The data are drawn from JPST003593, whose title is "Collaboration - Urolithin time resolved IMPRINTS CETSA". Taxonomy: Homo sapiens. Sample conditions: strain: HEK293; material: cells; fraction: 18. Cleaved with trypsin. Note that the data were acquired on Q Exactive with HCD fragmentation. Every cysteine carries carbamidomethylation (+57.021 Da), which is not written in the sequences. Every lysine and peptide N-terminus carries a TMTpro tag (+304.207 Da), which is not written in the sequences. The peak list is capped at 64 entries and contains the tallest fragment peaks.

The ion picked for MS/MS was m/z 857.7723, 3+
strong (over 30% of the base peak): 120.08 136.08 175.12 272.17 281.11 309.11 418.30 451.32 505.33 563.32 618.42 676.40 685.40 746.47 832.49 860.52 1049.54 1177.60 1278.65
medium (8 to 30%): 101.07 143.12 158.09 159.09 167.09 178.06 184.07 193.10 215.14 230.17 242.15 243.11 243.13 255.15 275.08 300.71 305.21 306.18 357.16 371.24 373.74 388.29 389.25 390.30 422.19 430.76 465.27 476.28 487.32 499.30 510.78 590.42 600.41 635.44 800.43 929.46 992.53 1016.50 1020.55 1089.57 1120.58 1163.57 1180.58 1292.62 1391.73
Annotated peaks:
m/z 746.47: b4
m/z 618.42: b3
m/z 505.33: b2
m/z 1049.54: y10
m/z 175.12: y1
m/z 418.30: b1
m/z 1177.60: y12
m/z 1278.65: y13
m/z 676.40: y6
m/z 563.32: y5
m/z 860.52: b5
m/z 832.49: y8
m/z 305.21: intact tag
m/z 101.07: immonium Q
m/z 487.32: b2-H2O
m/z 275.08: int(NC)
m/z 1120.58: y11
m/z 992.53: y9
m/z 476.28: y4
m/z 600.41: b3-H2O
m/z 1020.55: b6
m/z 1180.58: b7
m/z 390.30: a1
m/z 215.14: int(LT)
m/z 158.09: y1-NH3
m/z 1391.73: y14
m/z 242.15: int(LQ)
m/z 371.24: y3-H2O
m/z 243.11: int(QN)
m/z 590.42: a3
m/z 389.25: y3
Putative IDs:
* LSLQNCCLTGAGCGVLSSTLR | 99%
PTMs: only the fixed ones; Calculated monoisotopic mass: 2570.2940 Da; Mass error: +0.4 ppm; Share of listed intensity explained: 56%; Backbone bonds with an ion: 18 of 20; From protein: Ribonuclease inhibitor (RNH1, P13489); Location: 90-110; Species: Homo sapiens; Observed mass: 2570.295 Da